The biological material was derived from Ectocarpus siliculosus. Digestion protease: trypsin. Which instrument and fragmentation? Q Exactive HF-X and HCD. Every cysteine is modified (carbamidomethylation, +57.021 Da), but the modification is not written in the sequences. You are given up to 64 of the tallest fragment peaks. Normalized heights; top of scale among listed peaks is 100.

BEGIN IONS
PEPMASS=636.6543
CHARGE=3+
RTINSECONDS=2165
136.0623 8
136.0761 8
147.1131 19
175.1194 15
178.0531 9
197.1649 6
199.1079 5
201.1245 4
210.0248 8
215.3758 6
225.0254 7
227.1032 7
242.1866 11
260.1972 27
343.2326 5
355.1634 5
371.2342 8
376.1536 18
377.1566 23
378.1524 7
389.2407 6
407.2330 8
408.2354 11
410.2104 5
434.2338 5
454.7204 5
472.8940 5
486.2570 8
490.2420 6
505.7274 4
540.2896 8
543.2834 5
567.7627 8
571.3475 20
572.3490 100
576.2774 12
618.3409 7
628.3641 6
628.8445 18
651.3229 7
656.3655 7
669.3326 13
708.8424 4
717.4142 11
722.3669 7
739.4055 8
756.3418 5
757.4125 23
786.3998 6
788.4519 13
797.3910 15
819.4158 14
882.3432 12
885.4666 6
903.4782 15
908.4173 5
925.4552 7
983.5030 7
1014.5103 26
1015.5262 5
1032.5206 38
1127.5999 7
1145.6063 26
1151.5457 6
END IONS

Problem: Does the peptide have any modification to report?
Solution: No, none to report.

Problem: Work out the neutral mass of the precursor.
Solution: 1906.941 Da. Working: subtract the proton mass 1.00728 from the m/z, then multiply by 3.

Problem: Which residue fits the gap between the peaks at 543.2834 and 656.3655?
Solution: gap=113.0821; residue=leucine or isoleucine (L/I); residue mass=113.0841

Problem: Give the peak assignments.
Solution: {"175.1194": "y1 +R", "540.2896": "y4 +EVH", "669.3326": "y5 +E", "797.3910": "y6 +Q", "925.4552": "y7 +Q", "1151.5457": "y9 +PE", "576.2774": "y9²⁺", "543.2834": "b5", "656.3655": "b6 +L", "757.4125": "b7 +T", "983.5030": "b9 +PE", "651.3229": "y5-H2O", "908.4173": "y7-NH3", "454.7204": "y7-NH3²⁺", "567.7627": "y9-NH3²⁺", "199.1079": "b4-NH3²⁺", "739.4055": "b7-H2O", "628.3641": "a6", "355.1634": "internal PEQ"}

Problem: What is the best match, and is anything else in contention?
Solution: KGLDELTPEQQEEVHR, 99%
Another precursor seems to contribute: KLEEAGASVELK/2 at m/z 637.35, with y1 147.1131, b2 242.1866, y2 260.1972, y3 389.2407, b8 786.3998, b9 885.4666, y9 903.4782, b10 1014.5103, y10 1032.5206, b11 1127.5999, y11 1145.6063